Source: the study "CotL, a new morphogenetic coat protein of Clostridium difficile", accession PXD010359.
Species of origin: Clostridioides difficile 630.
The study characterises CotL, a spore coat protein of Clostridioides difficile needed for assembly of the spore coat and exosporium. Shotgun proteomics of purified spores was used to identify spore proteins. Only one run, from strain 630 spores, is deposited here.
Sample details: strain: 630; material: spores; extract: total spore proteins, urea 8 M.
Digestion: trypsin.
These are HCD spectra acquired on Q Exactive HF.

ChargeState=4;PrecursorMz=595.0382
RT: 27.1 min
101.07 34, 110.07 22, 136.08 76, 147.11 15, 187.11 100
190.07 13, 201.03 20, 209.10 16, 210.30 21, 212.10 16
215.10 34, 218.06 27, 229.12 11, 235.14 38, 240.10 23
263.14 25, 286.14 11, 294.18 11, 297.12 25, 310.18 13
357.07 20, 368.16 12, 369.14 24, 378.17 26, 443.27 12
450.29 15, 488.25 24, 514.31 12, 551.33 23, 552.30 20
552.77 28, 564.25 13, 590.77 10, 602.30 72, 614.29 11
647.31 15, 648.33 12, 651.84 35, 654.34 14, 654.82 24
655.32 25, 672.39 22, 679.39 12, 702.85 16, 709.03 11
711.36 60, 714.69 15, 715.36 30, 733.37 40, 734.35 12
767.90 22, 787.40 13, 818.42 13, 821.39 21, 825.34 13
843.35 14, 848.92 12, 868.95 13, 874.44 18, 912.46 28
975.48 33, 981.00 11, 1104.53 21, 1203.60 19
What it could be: {"GC(cam)QAHSTTILNRDDEQTFRK": "very high, 99%"}
Chemical formula: C97H157N33O35S | Precursor mass error: -0.2 ppm | Intensity explained: 29% | Backbone bonds with an ion: 12 of 19 | Protein match: UPF0371 protein CD630_08980 (CD630_08980, Q18A92) | Protein positions: 463-482 | Organism: Clostridioides difficile | Neutral mass: 2376.124 Da
Fragment matches: 101.07: immonium Q, 110.07: immonium H, 147.11: y1, 190.07: a2, 218.06: b2, 450.29: y3, 551.33: y4, 590.77: precursor-17^4+, 654.34: y16^3+, 654.82: y10^2+, 655.32: y10^2+ 13C, 679.39: y5, 702.85: y11-17^2+, 711.36: y11^2+, 767.90: y12^2+, 818.42: y13^2+, 825.34: b8-18, 843.35: b8, 868.95: y14^2+, 912.46: y15^2+, 981.00: y16^2+